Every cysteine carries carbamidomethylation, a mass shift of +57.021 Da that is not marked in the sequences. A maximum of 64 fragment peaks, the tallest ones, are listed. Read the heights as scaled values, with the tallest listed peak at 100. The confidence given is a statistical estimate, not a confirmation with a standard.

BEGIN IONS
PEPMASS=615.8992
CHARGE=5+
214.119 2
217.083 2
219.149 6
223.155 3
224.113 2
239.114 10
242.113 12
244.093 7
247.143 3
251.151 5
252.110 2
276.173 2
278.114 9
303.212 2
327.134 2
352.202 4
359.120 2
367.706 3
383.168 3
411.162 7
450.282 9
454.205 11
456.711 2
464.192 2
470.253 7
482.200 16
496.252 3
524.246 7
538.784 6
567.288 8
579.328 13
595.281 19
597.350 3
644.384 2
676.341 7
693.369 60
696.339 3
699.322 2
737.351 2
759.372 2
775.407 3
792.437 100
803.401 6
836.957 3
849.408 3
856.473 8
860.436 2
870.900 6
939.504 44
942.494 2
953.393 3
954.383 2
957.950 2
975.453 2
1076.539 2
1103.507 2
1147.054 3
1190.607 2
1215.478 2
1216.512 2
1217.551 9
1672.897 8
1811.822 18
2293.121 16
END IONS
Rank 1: STAGDTHLGGEDFDNRLVNHFVNEFKR (prob. 90%)
Molecular formula: C133H199N41O44
Calculated mass: 3074.4595 Da
Explained intensity: 66%
Cleavages seen: 10 of 26
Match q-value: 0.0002
Source protein: Hsp70-like protein (BJF96_g302, A0A2J8E5I6)
Stretches of unproven order: S1-L8, G9-D14, N15-V18, K26-R27
Assigned peaks:
- 303.21: y(2)
- 450.28: y(3)
- 579.33: y(4)
- 693.37: y(5)
- 792.44: y(6)
- 939.50: y(7)
- 470.25: y(7)^2
- 538.78: y(8)^2
- 1190.61: y(9)
- 1672.90: y(13)
- 836.96: y(13)^2
- 2293.12: y(19)
- 1147.05: y(19)^2
- 676.34: y(5)-NH3
- 775.41: y(6)-NH3
- 242.11: b(3)-H2O
- 214.12: VN internal
- 217.08: DT internal
- 219.15: FV-CO internal
- 223.16: HL-CO internal
- 224.11: NH-CO internal
- 239.11: TH internal
- 244.09: NE internal
- 247.14: FV internal
- 251.15: HL internal
- 252.11: NH internal
- 359.12: GGED internal
- 411.16: GDTH internal

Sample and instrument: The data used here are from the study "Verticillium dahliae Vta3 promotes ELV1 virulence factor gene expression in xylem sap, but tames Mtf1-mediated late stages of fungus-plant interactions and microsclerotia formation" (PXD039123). The biological material was derived from Verticillium dahliae JR2. The sample: strain: JR2; material: mycelium; medium: potato dextrose medium; time: 5 days growth; extract: GFP-Trap pull-down eluate. Protease used: trypsin. Analysis was carried out on Q Exactive HF. Fragment peaks have been charge-reduced to 1+ wherever their charge could be determined.